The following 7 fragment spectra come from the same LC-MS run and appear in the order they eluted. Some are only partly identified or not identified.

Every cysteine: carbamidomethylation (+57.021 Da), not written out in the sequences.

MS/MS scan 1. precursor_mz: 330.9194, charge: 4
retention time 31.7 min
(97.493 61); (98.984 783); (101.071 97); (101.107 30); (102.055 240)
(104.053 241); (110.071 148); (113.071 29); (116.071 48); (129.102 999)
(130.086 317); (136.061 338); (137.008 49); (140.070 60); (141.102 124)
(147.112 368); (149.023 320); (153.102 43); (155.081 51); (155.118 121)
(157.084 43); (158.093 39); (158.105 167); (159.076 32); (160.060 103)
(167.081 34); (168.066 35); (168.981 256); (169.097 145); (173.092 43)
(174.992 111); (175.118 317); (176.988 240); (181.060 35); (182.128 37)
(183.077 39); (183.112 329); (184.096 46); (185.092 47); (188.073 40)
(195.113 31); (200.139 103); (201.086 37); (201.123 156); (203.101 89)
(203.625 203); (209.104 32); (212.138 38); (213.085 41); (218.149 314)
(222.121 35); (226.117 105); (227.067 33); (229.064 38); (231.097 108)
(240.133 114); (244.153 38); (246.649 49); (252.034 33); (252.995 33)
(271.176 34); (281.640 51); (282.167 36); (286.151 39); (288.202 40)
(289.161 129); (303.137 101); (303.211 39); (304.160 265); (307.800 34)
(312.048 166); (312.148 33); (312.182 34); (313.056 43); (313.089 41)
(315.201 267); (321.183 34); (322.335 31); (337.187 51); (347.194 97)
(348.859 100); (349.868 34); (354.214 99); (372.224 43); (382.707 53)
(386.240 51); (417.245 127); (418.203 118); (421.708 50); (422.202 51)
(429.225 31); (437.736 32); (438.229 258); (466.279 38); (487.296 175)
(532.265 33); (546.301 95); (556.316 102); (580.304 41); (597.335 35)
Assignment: KAAT(+79.97)PEKEAPAK, secure
PTMs: phosphorylation on T4; Precursor error: -0.1 ppm; Share of listed intensity explained: 32%; Neutral mass: 1319.648 Da; Residues the ladder does not order: K1-A2, T4-E8
Fragment matches: 101.107 [a1], 102.055 [immonium E], 129.102 [y1-18], 130.086 [y1-17], 147.112 [y1], 158.105 [y3(2+)], 182.128 [b2-18], 183.112 [b2-17], 200.139 [b2], 201.123 [y2-17], 218.149 [y2], 240.133 [int APA], 271.176 [b3], 315.201 [y3], 354.214 [b4-98], 386.240 [y4], 580.304 [b6-98]

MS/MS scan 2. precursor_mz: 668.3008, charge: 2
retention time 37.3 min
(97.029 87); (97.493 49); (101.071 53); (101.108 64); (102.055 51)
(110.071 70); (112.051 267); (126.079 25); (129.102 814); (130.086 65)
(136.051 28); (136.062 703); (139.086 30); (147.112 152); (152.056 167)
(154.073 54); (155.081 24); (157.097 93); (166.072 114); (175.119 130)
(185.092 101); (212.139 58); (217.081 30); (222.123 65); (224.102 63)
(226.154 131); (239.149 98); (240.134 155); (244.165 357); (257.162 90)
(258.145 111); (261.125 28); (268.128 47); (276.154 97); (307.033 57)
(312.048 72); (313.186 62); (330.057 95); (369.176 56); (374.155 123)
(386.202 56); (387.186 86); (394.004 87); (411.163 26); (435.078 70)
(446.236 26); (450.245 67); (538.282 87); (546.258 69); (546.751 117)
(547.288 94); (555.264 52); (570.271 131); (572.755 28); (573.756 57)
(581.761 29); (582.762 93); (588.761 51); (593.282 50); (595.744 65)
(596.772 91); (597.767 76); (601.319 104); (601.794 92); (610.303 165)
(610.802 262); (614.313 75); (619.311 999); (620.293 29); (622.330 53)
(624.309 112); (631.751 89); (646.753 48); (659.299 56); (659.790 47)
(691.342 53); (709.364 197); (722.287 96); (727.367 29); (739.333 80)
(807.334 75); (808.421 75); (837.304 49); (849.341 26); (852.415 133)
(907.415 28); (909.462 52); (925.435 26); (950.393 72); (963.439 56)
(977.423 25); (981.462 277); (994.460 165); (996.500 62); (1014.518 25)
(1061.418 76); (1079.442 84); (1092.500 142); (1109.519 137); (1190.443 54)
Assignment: KQELDSSHS(+79.97)PK, secure
PTMs: phosphorylation on S9; Precursor error: +0.2 ppm; Share of listed intensity explained: 47%; Protein match: Protein piccolo (PCLO, F7HKA9); Species: Macaca mulatta; Neutral mass: 1334.587 Da; Residues the ladder does not order: K1-Q2, S6-H8
Fragment matches: 101.071 [immonium Q], 101.108 [a1], 102.055 [immonium E], 110.071 [immonium H], 129.102 [y1-18], 130.086 [y1-17], 147.112 [y1], 226.154 [y2-18], 239.149 [b2-18], 240.134 [b2-17], 244.165 [y2], 257.162 [b2], 313.186 [y3-98], 369.176 [b3-17], 386.202 [b3], 411.163 [y3], 450.245 [y4-98], 546.258 [b10-98(2+)], 555.264 [y10-98(2+)], 595.744 [y10-17(2+)], 614.313 [b5], 619.311 [p-98(2+)], 624.309 [y6-98], 659.299 [p-18(2+)], 659.790 [p-17(2+)], 722.287 [y6], 739.333 [y7-98], 837.304 [y7], 852.415 [y8-98], 925.435 [b8], 950.393 [y8], 981.462 [y9-98], 994.460 [b9-98], 1061.418 [y9-18], 1079.442 [y9], 1109.519 [y10-98]

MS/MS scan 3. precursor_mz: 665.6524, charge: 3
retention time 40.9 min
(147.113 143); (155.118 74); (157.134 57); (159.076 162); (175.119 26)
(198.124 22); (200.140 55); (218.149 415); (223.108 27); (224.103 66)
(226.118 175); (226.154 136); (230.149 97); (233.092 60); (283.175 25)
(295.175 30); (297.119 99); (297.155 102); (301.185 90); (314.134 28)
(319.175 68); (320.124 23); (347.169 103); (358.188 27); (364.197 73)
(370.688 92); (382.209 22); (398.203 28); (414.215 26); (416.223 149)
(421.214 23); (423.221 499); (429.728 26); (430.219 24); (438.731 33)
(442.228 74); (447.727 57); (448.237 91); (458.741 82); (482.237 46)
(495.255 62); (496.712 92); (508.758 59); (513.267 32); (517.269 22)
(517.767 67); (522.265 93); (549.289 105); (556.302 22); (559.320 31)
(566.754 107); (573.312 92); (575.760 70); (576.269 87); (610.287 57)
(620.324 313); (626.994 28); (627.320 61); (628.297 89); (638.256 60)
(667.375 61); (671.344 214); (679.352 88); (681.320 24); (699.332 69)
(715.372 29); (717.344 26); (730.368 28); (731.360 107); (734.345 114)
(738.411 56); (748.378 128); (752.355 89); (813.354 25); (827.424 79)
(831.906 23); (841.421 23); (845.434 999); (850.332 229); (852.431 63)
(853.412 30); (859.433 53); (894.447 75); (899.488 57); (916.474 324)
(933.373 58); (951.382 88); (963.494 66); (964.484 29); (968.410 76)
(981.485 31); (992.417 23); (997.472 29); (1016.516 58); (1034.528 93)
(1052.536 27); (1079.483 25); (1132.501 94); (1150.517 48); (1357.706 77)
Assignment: SASS(+79.97)PKPDTKAPQATTEAK, probable; SAS(+79.97)SPKPDTKAPQATTEAK, outside chance
PTMs: phosphorylation on S4; Precursor error: -0.2 ppm; Share of listed intensity explained: 64%; Protein match: BM88 antigen (EGK_05829, A0A8J8Y4J7); Species: Macaca mulatta; Neutral mass: 1993.935 Da; Residues the ladder does not order: S1-A2, S3-K6, P7-D8, T16-E17
Fragment matches (first sequence): 147.113 [y1], 159.076 [b2], 198.124 [int PQ-28], 200.140 [y2-18], 218.149 [y2], 226.118 [int PQ], 226.154 [int PK], 230.149 [int TK], 283.175 [int TKA-18], 297.155 [int APQ], 301.185 [int TKA], 314.134 [int PDT], 398.203 [int PQAT], 414.215 [y8-18(2+)], 423.221 [y8(2+)], 442.228 [int KPDT], 448.237 [y4], 458.741 [y9(2+)], 513.267 [int PDTKA], 549.289 [y5], 566.754 [b11-18(2+)], 573.312 [y11(2+)], 575.760 [b11(2+)], 620.324 [y6], 628.297 [int PQATTE], 638.256 [b6], 667.375 [int PKPDTK], 679.352 [y13(2+)], 730.368 [y7-18], 731.360 [y7-17], 748.378 [y7], 752.355 [b8-98], 827.424 [y8-18], 845.434 [y8], 850.332 [b8], 853.412 [b9-98], 916.474 [y9], 933.373 [b9-18], 951.382 [b9], 1052.536 [b11-98], 1079.483 [b10], 1132.501 [b11-18], 1150.517 [b11], 1357.706 [y13]

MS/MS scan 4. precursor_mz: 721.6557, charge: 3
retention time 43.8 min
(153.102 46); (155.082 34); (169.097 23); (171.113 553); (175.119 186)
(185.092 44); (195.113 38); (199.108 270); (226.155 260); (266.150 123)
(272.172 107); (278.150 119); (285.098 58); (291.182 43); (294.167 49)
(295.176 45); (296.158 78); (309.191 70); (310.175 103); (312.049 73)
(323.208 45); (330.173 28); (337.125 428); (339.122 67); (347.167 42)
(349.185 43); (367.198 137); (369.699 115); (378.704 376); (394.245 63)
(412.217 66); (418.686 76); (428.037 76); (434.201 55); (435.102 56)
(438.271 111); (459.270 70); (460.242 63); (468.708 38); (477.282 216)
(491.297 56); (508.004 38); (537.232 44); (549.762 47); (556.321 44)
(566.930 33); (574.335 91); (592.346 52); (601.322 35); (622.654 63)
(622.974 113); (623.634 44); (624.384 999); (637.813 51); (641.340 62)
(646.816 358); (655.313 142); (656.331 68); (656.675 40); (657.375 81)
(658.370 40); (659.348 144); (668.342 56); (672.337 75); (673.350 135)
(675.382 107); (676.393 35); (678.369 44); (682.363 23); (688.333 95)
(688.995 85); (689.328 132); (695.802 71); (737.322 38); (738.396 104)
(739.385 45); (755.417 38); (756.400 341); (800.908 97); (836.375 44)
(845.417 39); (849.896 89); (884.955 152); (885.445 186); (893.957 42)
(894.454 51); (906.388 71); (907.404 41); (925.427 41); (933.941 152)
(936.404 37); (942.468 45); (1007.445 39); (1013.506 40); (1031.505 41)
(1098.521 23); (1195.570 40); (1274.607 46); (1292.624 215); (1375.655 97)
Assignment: TPPAPKT(+79.97)PPS(+79.97)SGEPPKSGDR, uncertain; TPPAPKT(+79.97)PPSS(+79.97)GEPPKSGDR, uncertain
Neutral mass: 2161.945 Da
Fragment matches (first sequence): 169.097 [int PA], 171.113 [a2], 175.119 [y1], 195.113 [int PP], 199.108 [b2], 226.155 [int PK], 266.150 [int PPA], 278.150 [b3-18], 296.158 [b3], 323.208 [int PPK], 330.173 [y6(2+)], 347.167 [y3], 349.185 [b4-18], 367.198 [b4], 369.699 [y7-18(2+)], 378.704 [y7(2+)], 394.245 [int PAPK], 434.201 [y4], 491.297 [int PPAPK], 549.762 [y11-98(2+)], 574.335 [b6-18], 592.346 [b6], 641.340 [y6-18], 646.816 [y13-98(2+)], 659.348 [y6], 675.382 [b7-98], 688.995 [p-98(3+)], 689.328 [p-98(3+) 13C], 695.802 [y13(2+)], 737.322 [y14-98(2+)], 738.396 [y7-18], 756.400 [y7], 849.896 [y16-98(2+)], 885.445 [y8], 925.427 [y9-17], 933.941 [y18-98(2+)], 942.468 [y9], 1098.521 [y11-98], 1195.570 [y12-98], 1292.624 [y13-98]

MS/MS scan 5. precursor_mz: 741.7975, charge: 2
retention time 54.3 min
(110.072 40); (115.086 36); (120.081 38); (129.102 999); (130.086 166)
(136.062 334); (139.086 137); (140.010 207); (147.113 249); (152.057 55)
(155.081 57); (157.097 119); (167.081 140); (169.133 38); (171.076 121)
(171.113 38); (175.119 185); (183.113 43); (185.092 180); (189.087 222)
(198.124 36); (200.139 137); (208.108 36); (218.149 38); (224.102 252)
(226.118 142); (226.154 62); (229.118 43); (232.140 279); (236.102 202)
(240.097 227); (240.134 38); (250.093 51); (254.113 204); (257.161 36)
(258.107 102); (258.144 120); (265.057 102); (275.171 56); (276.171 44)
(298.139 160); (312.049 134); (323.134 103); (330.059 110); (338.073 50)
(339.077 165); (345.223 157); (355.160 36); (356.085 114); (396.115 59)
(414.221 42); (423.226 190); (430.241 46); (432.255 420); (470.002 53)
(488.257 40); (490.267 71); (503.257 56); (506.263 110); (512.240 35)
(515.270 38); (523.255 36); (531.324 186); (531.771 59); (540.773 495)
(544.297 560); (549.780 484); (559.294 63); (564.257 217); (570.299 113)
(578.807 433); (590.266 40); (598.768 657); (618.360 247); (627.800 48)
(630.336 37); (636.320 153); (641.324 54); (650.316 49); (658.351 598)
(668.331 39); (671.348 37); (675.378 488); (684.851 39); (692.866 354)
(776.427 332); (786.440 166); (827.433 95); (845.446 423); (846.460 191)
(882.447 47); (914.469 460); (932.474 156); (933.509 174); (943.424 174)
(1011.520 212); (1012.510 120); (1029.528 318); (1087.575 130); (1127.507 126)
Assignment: TSS(+79.97)PSS(+79.97)TGSVSLGR, probable
PTMs: phosphorylation on S3 and phosphorylation on S6; Precursor error: +0.3 ppm; Share of listed intensity explained: 37%; Neutral mass: 1481.580 Da; Residues the ladder does not order: T1-S2, P4-S5
Fragment matches: 171.076 [b2-18], 175.119 [y1], 189.087 [b2], 232.140 [y2], 240.134 [int SLG-18], 258.107 [b3-98], 258.144 [int SLG], 338.073 [b3-18], 345.223 [y3], 355.160 [b4-98], 356.085 [b3], 423.226 [y9-98(2+)], 432.255 [y4], 515.270 [y11-98(2+)], 531.324 [y5], 564.257 [y11(2+)], 598.768 [y12-98(2+)], 618.360 [y6], 658.351 [y7-17], 675.378 [y7], 776.427 [y8], 845.446 [y9-98], 932.474 [y10-98], 943.424 [y9], 1029.528 [y11-98], 1127.507 [y11]

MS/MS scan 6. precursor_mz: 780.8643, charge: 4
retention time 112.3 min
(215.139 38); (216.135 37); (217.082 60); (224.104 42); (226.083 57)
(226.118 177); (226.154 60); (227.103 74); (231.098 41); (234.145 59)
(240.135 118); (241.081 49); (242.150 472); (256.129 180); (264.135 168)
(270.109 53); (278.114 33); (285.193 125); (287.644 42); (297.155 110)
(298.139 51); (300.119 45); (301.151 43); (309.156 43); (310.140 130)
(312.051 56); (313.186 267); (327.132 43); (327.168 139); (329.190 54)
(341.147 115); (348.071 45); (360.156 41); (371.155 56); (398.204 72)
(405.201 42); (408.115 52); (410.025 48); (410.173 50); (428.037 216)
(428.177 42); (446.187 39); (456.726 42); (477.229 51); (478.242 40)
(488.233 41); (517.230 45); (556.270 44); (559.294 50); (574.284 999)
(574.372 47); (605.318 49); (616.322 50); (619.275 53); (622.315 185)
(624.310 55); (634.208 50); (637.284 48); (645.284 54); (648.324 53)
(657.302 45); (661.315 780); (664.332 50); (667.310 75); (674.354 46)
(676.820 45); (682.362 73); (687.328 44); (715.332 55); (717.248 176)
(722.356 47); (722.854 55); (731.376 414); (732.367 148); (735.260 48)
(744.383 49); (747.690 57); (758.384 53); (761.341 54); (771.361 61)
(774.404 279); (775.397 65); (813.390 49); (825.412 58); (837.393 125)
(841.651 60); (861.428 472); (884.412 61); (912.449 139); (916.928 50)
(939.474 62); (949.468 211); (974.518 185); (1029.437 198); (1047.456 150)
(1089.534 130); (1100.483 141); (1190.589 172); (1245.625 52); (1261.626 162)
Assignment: AGLAPET(+79.97)PETPAGASETAQATDLSLSPGGESK, favoured; AGLAPETPET(+79.97)PAGASETAQATDLSLSPGGESK, outside chance
Neutral mass: 3119.428 Da
Fragment matches (first sequence): 216.135 [y2-18], 217.082 [int SE], 226.118 [int PAG], 227.103 [int PE], 231.098 [int ET], 234.145 [y2], 242.150 [b3], 285.193 [a4], 287.644 [y6(2+)], 297.155 [int PAGA], 298.139 [int APE], 301.151 [int TAQ], 313.186 [b4], 327.168 [int TPAG], 341.147 [int PGGE], 408.115 [int PET(+79.97)], 428.177 [int PGGES], 477.229 [y5], 556.270 [y6-18], 574.284 [y6], 622.315 [b7-98], 634.208 [int PET(+79.97)PE], 661.315 [y7], 722.356 [y15-17(2+)], 722.854 [y15-17(2+) 13C], 735.260 [int PET(+79.97)PET], 774.404 [y8], 837.393 [y17-17(2+)], 861.428 [y9], 949.468 [b10-98], 974.518 [y10], 1029.437 [b10-18], 1089.534 [y11], 1190.589 [y12], 1245.625 [b14-98], 1261.626 [y13]

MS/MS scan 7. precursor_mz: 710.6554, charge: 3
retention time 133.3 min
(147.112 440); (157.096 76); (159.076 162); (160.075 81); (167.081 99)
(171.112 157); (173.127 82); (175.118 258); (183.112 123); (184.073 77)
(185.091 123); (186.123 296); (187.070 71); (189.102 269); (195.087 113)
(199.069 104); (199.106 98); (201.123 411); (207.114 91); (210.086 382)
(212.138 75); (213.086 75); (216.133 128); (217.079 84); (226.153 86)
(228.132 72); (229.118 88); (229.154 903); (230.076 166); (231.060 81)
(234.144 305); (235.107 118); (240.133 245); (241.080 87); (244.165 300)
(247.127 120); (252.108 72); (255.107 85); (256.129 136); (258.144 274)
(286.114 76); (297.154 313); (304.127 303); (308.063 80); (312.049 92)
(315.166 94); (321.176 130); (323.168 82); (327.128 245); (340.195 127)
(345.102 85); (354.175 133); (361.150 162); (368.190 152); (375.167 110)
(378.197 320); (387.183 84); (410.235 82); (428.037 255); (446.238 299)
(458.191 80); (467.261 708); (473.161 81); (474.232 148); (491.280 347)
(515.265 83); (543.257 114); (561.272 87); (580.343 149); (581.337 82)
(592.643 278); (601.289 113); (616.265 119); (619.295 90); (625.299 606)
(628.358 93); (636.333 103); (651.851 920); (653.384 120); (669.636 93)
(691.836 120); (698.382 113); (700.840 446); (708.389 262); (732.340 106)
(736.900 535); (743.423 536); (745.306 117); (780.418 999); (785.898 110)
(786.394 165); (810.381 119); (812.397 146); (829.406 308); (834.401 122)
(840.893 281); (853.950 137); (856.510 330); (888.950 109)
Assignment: ASS(+79.97)FSGISILTRGDS(+79.97)IGSSK, uncertain; ASS(+79.97)FSGIS(+79.97)ILTRGDSIGSSK, outside chance; ASS(+79.97)FSGISILT(+79.97)RGDSIGSSK, outside chance; AS(+79.97)SFSGISILTRGDS(+79.97)IGSSK, outside chance
Neutral mass: 2128.944 Da
Fragment matches (first sequence): 147.112 [y1], 159.076 [b2], 216.133 [y2-18], 234.144 [y2], 240.133 [int SGI-18], 258.144 [int SGI], 308.063 [b3-18], 321.176 [y3], 375.167 [b4-98], 378.197 [y4], 491.280 [y5], 651.851 [y13-98(2+)], 691.836 [y13-18(2+)], 700.840 [y13(2+)], 708.389 [y14-98(2+)], 736.900 [y15-98(2+)], 780.418 [y16-98(2+)], 785.898 [y15(2+)], 786.394 [y15(2+) 13C], 829.406 [y16(2+)], 853.950 [y17-98(2+)]

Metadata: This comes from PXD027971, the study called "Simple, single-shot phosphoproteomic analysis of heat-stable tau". Organisms in this study: Macaca mulatta and Rattus norvegicus. Sample conditions: material: dorsolateral prefrontal cortex; time: 28.6 years of age; age group: aged; extract: heat-stable fraction, TiO2 phosphopeptide enrichment. The peptides come from proteins digested with trypsin. Instrument: Q Exactive.